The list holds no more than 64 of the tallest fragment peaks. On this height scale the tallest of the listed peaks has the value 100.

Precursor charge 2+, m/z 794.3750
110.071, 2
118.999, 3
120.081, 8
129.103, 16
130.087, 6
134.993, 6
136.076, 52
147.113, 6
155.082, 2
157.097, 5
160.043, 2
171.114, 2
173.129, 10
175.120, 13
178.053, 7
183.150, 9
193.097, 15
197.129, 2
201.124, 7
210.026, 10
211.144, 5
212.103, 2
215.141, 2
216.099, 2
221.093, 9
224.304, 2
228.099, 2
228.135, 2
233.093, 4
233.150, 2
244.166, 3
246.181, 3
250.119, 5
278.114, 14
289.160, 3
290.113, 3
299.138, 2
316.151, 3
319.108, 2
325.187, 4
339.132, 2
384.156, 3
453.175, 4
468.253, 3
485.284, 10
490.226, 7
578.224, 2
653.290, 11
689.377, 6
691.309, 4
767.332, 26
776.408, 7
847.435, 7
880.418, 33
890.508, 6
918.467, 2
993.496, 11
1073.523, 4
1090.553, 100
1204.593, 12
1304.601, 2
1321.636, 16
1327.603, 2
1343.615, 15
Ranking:
- GYYNPILNYGEER	0.99
Mods: none
Calculated mass: 1586.7365 Da
Mass error: -0.7 ppm
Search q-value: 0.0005
Source protein: Tryptophan synthase (TRP5, P00931)
Location: 102-114
Cleavage: one end was not made by the enzyme
Annotated peaks: 136.076 is immonium Y, 175.120 is y1, 183.150 is internal PI-CO, 193.097 is a2, 211.144 is internal PI, 212.103 is internal NP, 221.093 is b2, 228.135 is internal LN, 250.119 is internal YN-CO, 278.114 is internal YN, 325.187 is internal NPI, 384.156 is b3, 490.226 is y4, 578.224 is b5-NH3, 653.290 is y5, 691.309 is b6-NH3, 767.332 is y6, 880.418 is y7, 993.496 is y8, 1073.523 is y9-NH3, 1090.553 is y9, 1204.593 is y10

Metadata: The study's record names Chlamydomonas reinhardtii and Saccharomyces cerevisiae. Experimental condition: material: cell lysate; medium: full medium with 2% glucose; extract: GFP-Trap co-immunoprecipitation, on-bead tryptic digest. Protein cleavage by trypsin. Mass spectrometer used: Q Exactive HF. Peaks come from MaxQuant's processed lists, in which most multiply charged fragments are given as 1+.